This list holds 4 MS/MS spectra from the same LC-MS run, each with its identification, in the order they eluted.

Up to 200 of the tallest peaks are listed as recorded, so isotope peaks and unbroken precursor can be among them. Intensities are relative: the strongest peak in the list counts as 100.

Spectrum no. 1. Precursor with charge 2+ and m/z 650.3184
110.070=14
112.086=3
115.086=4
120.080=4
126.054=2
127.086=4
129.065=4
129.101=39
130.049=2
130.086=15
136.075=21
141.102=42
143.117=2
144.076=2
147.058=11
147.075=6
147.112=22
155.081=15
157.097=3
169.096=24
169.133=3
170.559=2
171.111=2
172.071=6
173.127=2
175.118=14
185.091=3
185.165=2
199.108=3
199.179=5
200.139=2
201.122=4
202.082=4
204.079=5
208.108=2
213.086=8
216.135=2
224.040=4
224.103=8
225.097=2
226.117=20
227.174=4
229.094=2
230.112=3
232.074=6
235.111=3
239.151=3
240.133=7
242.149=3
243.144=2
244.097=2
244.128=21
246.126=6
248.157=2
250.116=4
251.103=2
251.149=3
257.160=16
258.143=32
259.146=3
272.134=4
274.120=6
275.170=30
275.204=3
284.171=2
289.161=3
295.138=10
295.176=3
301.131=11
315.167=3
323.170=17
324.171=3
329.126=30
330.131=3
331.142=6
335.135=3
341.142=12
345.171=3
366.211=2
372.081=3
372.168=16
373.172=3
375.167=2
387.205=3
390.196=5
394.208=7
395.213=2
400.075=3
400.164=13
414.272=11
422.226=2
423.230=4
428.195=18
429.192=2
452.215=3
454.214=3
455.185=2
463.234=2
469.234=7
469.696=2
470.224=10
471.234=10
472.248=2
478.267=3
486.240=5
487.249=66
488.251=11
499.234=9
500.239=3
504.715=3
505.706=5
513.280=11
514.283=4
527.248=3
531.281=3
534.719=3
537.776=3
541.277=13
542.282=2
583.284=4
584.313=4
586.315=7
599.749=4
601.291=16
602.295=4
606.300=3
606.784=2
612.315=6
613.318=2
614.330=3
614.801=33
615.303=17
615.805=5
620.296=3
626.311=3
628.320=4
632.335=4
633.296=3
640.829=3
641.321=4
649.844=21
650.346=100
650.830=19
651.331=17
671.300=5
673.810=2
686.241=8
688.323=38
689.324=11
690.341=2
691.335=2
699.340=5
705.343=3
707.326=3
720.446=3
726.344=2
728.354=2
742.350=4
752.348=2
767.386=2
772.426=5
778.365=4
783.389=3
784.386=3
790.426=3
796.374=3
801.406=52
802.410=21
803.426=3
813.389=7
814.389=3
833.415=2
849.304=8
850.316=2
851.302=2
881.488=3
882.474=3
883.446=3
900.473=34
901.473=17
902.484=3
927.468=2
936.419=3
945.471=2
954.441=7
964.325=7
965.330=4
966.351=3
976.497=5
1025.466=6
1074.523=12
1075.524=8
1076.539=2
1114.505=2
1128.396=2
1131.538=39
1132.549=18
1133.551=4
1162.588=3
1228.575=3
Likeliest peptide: APGC[+71.0371]VLSNPDQK (90%)
Fragment matches:
internal PG-28	127.086
y1-18	129.101
y1-17	130.086
a2	141.102
y1	147.112
internal PG	155.081
b2	169.096
internal LS-28	173.127
internal PD-28	185.091
internal LS	201.122
internal SN	202.082
internal GC[+71.0371]-28	204.079
b3-18	208.108
internal PD	213.086
b3	226.117
internal GC[+71.0371]	232.074
internal C[+71.0371]V-28	246.126
y2-18	257.160
y2-17	258.143
y2-17 iso1	259.146
internal C[+71.0371]V	274.120
y2	275.170
internal LSN	315.167
internal PGC[+71.0371]	329.126
internal PGC[+71.0371] iso1	330.131
internal GC[+71.0371]V	331.142
internal PDQ	341.142
a4	372.168
a4 iso1	373.172
internal C[+71.0371]VL	387.205
y3	390.196
b4	400.164
internal PGC[+71.0371]V	428.195
internal NPDQ	455.185
y4-18	469.234
y4-17	470.224
a5	471.234
y4	487.249
y4 iso1	488.251
b5	499.234
b5 iso1	500.239
internal PGC[+71.0371]VL	541.277
internal PGC[+71.0371]VL iso1	542.282
y5-18	583.284
y5	601.291
y5 iso1	602.295
b6	612.315
b6 iso1	613.318
y11^2	614.801
y11^2 iso1	615.303
y11^2 iso2	615.805
y6-17	671.300
y6	688.323
y6 iso1	689.324
b7	699.340
y7-18	783.389
y7-17	784.386
y7	801.406
y7 iso1	802.410
b8	813.389
b8 iso1	814.389
y8-17	883.446
y8	900.473
y8 iso1	901.473
y8 iso2	902.484
b10	1025.466
y9	1074.523
y9 iso1	1075.524
y10-17	1114.505
y10	1131.538
y10 iso1	1132.549
y10 iso2	1133.551

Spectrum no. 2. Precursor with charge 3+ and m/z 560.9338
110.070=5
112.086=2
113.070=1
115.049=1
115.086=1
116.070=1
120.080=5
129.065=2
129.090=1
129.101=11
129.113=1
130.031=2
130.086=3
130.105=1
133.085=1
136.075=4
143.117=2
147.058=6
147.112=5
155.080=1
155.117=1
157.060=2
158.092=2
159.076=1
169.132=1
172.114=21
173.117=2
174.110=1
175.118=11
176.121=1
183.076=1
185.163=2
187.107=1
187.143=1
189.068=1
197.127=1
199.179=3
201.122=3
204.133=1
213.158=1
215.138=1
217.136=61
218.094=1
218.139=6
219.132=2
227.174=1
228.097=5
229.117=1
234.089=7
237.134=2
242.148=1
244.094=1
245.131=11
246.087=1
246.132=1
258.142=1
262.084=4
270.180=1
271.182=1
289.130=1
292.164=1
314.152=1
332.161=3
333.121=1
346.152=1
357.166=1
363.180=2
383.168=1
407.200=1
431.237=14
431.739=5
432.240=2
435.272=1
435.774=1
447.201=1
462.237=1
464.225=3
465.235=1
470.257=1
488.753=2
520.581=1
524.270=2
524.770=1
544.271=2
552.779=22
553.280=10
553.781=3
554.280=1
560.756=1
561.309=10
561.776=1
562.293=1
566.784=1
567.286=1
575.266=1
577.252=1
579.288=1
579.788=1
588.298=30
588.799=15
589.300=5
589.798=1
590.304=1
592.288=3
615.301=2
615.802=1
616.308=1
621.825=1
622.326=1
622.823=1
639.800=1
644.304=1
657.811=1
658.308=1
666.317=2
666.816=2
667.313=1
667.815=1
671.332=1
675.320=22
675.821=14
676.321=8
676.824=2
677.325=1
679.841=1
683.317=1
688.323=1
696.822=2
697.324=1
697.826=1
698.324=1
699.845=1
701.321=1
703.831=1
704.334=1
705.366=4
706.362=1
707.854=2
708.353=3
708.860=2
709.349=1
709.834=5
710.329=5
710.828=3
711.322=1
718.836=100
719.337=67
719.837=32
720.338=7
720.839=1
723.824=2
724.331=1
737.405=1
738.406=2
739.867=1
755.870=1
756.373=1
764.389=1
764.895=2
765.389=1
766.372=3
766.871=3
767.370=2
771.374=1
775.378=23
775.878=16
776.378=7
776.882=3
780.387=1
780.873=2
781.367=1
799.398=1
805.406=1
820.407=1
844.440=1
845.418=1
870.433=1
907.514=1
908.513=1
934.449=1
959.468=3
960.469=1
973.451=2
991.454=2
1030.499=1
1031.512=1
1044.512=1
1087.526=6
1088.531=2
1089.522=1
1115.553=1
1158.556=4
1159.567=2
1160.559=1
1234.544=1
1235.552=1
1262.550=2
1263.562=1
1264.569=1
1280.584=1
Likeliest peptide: MLSC[+71.0371]AGADRLQTGMR (90%)
Fragment matches:
imm. R-17	112.086
internal AG	129.065
imm. R	129.113
y1-17	158.092
internal TG	159.076
y1	175.118
y1 iso1	176.121
internal GM	189.068
internal LS	201.122
a2	217.136
internal C[+71.0371]A-28	218.094
a2 iso1	218.139
internal SC[+71.0371]-28	234.089
internal LQ	242.148
b2	245.131
internal C[+71.0371]A	246.087
b2 iso1	246.132
internal SC[+71.0371]	262.084
y2-17	289.130
b3-18	314.152
b3	332.161
internal SC[+71.0371]A	333.121
y3-17	346.152
y3	363.180
y7^2	431.237
y7^2 iso1	431.739
y7^2 iso2	432.240
y4-17	447.201
y4	464.225
y8^2	488.753
y9^2	524.270
y9^2 iso1	524.770
y10-17^2	544.271
y10^2	552.779
y10^2 iso1	553.280
y10^2 iso2	553.781
y10^2 iso3	554.280
y11-18^2	579.288
y11-17^2	579.788
y11^2	588.298
y11^2 iso1	588.799
y11^2 iso2	589.300
y11^2 iso3	589.798
y5	592.288
y12-18^2	666.317
y12-18^2 iso1	666.816
y12-18^2 iso2	667.313
y12-18^2 iso3	667.815
y12^2	675.320
y12^2 iso1	675.821
y12^2 iso2	676.321
y12^2 iso3	676.824
b13^2	688.323
y6	705.366
y13-18^2	709.834
y13-18^2 iso1	710.329
y13-18^2 iso2	710.828
y13^2	718.836
y13^2 iso1	719.337
y13^2 iso2	719.837
y13^2 iso3	720.338
y14-18^2	766.372
y14-18^2 iso1	766.871
y14-18^2 iso2	767.370
y14^2	775.378
y14^2 iso1	775.878
y14^2 iso2	776.378
y14^2 iso3	776.882
y7-17	844.440
y8-17	959.468
y8-17 iso1	960.469
y9-17	1030.499
y10-17	1087.526
y10-17 iso1	1088.531
y11-17	1158.556
y11-17 iso1	1159.567

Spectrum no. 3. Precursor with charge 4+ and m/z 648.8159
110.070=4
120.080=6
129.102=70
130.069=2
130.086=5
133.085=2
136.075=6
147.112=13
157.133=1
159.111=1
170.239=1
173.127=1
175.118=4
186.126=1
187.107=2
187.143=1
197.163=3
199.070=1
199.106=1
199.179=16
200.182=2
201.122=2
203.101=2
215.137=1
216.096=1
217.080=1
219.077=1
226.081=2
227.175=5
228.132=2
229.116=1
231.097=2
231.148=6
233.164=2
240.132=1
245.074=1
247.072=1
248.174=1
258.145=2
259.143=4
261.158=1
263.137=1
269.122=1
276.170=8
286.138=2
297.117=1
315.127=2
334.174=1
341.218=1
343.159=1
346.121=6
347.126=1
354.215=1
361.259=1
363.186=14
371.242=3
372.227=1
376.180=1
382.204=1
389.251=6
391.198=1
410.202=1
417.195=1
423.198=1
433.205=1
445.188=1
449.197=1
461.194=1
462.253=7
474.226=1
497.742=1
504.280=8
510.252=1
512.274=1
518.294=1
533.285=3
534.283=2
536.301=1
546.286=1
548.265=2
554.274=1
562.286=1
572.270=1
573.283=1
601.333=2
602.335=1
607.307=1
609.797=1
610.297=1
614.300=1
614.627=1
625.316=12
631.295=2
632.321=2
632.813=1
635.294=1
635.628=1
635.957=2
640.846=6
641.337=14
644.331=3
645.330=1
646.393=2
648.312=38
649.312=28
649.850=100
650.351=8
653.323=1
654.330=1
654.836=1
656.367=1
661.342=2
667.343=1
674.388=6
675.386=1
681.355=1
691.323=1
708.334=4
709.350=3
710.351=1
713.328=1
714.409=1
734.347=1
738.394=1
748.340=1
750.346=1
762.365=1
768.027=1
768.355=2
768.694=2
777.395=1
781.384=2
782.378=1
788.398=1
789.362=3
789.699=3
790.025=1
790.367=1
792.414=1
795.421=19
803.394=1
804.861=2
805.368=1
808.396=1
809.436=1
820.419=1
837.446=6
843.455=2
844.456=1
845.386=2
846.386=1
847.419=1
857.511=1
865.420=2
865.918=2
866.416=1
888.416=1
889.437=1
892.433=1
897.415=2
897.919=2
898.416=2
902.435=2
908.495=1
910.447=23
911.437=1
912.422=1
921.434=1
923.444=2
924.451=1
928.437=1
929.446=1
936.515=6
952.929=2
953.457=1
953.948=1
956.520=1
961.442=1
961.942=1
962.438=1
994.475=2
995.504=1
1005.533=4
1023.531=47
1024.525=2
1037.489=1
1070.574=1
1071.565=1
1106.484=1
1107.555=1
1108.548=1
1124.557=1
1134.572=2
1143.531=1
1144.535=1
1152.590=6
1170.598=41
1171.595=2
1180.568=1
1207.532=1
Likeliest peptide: LITEDVQGKNC[+71.0371]LTNFHGM[+15.9949]DLTR (90%)
Fragment matches:
imm. H	110.070
imm. F	120.080
y1	175.118
y3-18^2	186.126
a2	199.179
a2 iso1	200.182
b2	227.175
y2-17	259.143
y2	276.170
y3-18	371.242
y3-17	372.227
y3	389.251
y7-64^2	391.198
y7^2	423.198
y4	504.280
b5-18	554.274
precursor-64^4	632.813
y6-64	644.331
y6-64 iso1	645.330
y6	708.334
b7-17	782.378
y20^3	789.362
y20^3 iso1	789.699
y13^2	804.861
y13^2 iso1	805.368
y7	845.386
y7 iso1	846.386
b15-18^2	865.420
b15-18^2 iso1	865.918
b15-18^2 iso2	866.416
y15-18^2	888.416
y15^2	897.415
y15^2 iso1	897.919
y15^2 iso2	898.416
y16-64^2	929.446
y16-17^2	952.929
y16^2	961.442
y16^2 iso1	961.942
y16^2 iso2	962.438
y9	1106.484
y10	1207.532

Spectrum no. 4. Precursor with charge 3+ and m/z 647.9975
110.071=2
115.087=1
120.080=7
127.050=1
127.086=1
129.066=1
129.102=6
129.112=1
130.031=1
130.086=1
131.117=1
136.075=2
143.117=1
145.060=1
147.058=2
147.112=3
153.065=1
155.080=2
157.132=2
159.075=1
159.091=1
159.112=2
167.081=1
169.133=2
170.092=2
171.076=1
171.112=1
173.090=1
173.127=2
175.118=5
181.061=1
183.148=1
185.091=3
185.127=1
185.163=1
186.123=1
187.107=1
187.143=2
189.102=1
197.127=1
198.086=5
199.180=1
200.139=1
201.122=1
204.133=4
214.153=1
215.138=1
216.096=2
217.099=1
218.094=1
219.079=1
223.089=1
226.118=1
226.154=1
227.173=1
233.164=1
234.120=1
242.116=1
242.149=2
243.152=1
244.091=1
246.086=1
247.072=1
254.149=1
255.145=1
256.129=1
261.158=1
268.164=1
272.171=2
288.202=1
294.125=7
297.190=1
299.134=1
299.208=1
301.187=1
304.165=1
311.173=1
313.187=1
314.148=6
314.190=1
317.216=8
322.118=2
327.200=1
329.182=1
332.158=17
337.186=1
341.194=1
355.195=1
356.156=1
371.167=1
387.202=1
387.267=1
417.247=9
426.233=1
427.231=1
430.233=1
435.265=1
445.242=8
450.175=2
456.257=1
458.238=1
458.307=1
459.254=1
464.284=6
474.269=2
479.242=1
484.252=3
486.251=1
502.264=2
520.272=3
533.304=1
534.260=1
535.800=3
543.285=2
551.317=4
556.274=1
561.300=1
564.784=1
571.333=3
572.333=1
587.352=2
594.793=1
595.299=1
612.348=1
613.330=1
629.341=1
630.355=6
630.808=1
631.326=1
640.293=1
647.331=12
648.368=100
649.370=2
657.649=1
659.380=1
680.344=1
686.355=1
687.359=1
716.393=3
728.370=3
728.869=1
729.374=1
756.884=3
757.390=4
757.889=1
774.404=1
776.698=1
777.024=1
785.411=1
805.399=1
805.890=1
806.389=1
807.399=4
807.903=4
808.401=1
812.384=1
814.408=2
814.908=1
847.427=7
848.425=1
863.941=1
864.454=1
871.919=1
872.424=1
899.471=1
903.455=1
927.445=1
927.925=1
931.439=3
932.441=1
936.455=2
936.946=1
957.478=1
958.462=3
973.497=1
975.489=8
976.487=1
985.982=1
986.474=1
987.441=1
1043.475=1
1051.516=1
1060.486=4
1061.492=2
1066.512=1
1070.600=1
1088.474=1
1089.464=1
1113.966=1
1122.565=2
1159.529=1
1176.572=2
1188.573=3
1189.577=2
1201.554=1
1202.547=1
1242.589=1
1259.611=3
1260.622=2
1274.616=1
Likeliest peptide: GSAITGPVAKEC[+71.0371]ADLWPR (90%)
Fragment matches:
b2-18	127.050
imm. R	129.112
b2	145.060
imm. W	159.091
y1	175.118
b3-18	198.086
b3	216.096
b3 iso1	217.099
y2-17	255.145
y2	272.171
a4	301.187
b4-18	311.173
b4	329.182
b5	430.233
y4	571.333
y4 iso1	572.333
y9^2	594.793
y9^2 iso1	595.299
y5	686.355
y5 iso1	687.359
y12^2	728.370
y12^2 iso1	728.869
y12^2 iso2	729.374
y13^2	756.884
y6	757.390
y14^2	807.399
y14^2 iso1	807.903
y14^2 iso2	808.401
y15^2	863.941
y16^2	899.471
y7	931.439
y7 iso1	932.441
y8	1060.486
y8 iso1	1061.492
y9	1188.573
y9 iso1	1189.577
y10-17	1242.589
y10	1259.611
y10 iso1	1260.622

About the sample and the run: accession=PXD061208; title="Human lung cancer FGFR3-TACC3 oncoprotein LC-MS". organism=Homo sapiens. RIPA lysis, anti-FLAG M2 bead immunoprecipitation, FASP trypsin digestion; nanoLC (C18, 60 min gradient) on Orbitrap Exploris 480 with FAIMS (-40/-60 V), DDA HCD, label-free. Recorded for this sample: strain: A549; material: cell lysate immunoprecipitate; extract: anti-FLAG immunoprecipitation. Protease: trypsin. Instrument used: Orbitrap Exploris 480. Fragmentation used: HCD.